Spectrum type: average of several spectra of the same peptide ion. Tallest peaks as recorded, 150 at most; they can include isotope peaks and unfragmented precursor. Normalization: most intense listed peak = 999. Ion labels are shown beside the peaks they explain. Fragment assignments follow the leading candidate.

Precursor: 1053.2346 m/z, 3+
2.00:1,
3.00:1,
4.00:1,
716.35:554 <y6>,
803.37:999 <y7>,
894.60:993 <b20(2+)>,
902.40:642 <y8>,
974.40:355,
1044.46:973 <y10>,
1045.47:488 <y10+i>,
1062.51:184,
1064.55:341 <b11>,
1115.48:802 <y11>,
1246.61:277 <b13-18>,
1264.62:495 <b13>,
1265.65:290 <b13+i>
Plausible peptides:
#1 ALPPAADFPALSLPAAAAAAAALAAAVSLSDPER: 60%
#2 none of these: 40%

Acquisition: In terms of species, the sample is from Zea mays. Dissociation method: HCD. Fragment tolerance: 0.5 m/z.